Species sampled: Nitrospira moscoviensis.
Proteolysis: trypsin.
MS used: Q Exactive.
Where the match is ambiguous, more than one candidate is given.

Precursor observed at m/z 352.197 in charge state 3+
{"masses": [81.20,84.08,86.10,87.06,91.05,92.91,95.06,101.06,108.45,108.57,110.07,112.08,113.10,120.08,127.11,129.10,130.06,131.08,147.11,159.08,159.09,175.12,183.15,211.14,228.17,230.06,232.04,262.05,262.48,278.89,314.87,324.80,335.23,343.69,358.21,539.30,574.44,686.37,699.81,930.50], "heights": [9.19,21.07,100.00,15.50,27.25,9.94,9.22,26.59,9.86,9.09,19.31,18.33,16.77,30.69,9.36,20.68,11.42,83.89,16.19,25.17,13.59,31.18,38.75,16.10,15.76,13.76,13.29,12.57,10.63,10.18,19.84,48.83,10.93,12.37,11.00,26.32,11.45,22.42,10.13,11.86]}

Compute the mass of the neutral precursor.
That works out to 1053.569 Da: (m/z − 1.00728) × 3.

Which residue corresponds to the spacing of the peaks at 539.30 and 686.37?
The peaks are 147.07 apart, matching phenylalanine (F) with residue mass 147.07.

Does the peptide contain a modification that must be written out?
The answer is no.

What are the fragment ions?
{"y1 +R": 175.12, "y4 +LNH": 539.30, "y5 +F": 686.37, "y5++": 343.69, "b2 +SA": 159.08, "a2": 131.08, "internal-PL-CO": 183.15, "internal-PL": 211.14, "internal-PLF": 358.21, "imm(L/I)": 86.10, "imm(N)": 87.06, "imm(H)": 110.07, "imm(F)": 120.08}

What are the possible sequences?
SAPLFLNHR (confidence 0.95)